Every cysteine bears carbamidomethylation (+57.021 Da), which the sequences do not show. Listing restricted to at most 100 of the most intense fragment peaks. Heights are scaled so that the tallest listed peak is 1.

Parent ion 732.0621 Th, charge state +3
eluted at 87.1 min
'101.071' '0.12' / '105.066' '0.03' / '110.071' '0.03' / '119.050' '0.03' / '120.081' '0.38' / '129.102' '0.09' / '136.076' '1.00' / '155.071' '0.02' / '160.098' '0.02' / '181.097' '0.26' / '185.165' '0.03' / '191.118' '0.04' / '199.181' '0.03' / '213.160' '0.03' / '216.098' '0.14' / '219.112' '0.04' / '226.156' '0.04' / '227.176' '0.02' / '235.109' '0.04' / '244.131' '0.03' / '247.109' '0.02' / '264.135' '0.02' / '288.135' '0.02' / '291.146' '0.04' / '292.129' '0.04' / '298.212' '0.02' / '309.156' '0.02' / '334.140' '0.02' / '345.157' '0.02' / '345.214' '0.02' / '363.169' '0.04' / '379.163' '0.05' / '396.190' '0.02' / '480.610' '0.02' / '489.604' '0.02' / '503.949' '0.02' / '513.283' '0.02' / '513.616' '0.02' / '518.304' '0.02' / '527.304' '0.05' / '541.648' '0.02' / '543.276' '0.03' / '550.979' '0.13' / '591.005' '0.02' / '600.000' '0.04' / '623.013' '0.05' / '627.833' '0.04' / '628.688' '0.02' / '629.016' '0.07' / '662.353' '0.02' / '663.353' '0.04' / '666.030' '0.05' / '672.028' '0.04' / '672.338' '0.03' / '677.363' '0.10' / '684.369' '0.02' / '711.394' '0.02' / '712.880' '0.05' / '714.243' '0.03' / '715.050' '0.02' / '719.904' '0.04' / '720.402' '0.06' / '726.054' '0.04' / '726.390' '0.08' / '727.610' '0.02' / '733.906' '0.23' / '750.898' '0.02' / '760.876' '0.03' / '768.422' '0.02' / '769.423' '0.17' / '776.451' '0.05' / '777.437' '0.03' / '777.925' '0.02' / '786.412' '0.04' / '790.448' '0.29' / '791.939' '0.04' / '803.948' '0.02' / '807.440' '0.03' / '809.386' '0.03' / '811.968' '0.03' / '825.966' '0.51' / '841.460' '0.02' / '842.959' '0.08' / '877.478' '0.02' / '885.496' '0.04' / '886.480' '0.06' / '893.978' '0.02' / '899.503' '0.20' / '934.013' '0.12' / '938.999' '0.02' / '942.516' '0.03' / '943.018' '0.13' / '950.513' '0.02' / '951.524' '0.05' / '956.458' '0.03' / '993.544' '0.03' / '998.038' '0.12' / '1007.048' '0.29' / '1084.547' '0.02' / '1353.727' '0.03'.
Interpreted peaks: 841.460 y(7) | 244.131 b(2) +KD | 543.276 b(5) +LGE | 809.386 b(7) +EH | 956.458 b(8) +F | 1084.547 b(9) +K | 627.833 b(11)^2+ +GL | 1353.727 b(12) +V | 677.363 b(12)^2+ | 733.906 b(13)^2+ +L | 790.448 b(14)^2+ +I | 825.966 b(15)^2+ +A | 899.503 b(16)^2+ +F | 943.018 b(17)^2+ +S | 1007.048 b(18)^2+ +Q | 292.129 y(2)-H2O | 379.163 y(3)-H2O | 396.190 b(7)-H2O^2+ | 934.013 b(17)-H2O^2+ | 998.038 b(18)-H2O^2+ | 726.054 parent-H2O^3+ | 726.390 parent-NH3^3+ | 185.165 int LV-CO | 191.118 int AF-CO | 199.181 int LI-CO | 213.160 int LV | 216.098 int SQ | 219.112 int AF | 227.176 int LI | 235.109 int FS | 298.212 int LIA | 345.157 int FSQ-H2O | 363.169 int FSQ | 101.071 imm. Q | 110.071 imm. H | 120.081 imm. F | 136.076 imm. Y
Assignment: KDLGEEHFKGLVLIAFSQY
Estimated confidence: secure
Mods: none
Monoisotopic mass: 2193.1470 Da
Matched intensity: 64%
Cleavages seen: 13 of 18
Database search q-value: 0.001
Protein match: Albumin (ALB, P02769)
Residues: 36-54
Taxon: Bos taurus
Residues whose order the peaks leave open: K1-D2, L3-E5, E6-H7, G10-L11

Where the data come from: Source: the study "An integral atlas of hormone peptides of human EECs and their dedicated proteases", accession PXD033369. Organism of origin: Homo sapiens. Recorded for this sample: genotype: CPE knockout. No enzymatic digestion preceded the measurement of these peptides. Spectra were acquired on Orbitrap Exploris 480.